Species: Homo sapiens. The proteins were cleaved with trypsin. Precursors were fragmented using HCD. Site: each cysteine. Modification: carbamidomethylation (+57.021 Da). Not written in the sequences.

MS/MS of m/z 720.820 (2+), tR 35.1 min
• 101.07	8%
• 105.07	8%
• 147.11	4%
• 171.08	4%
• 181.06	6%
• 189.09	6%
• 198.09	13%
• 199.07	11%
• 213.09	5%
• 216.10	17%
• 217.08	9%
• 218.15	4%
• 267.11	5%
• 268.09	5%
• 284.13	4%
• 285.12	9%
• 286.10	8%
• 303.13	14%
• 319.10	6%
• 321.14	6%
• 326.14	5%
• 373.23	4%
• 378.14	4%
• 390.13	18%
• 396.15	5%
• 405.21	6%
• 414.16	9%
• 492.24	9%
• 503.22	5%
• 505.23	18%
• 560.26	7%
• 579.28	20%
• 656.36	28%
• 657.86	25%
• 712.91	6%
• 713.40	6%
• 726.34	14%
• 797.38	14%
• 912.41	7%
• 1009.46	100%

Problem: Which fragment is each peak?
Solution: y1+ +K at 147.11, y5+ at 405.21, y6+ +S at 492.24, y7+ +S at 579.28, y8+ +F at 726.34, y9+ +A at 797.38, y10+ +D at 912.41, y11+ +P at 1009.46, y11++ at 505.23, b2+ +ES at 217.08, y12-H2O++ at 560.26, b2-H2O+ at 199.07, b3-H2O+ at 286.10, b4-H2O+ at 414.16, a2+ at 189.09, SQ-H2O internal at 198.09, PD internal at 213.09, SQ internal at 216.10, PDA internal at 284.13, SSQ-H2O internal at 285.12, SSQ internal at 303.13, imm. Q at 101.07

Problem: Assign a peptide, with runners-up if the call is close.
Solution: ESSQPDAFSSGGGSK
Confidence: very strong

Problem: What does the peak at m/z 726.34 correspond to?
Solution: That's y8+ at m/z 726.34, in other words the last 8 residues (FSSGGGSK), charge 1+.

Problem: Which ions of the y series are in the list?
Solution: y1, y5, y6, y7, y8, y9, y10 and y11.

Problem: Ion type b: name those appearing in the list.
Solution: b2.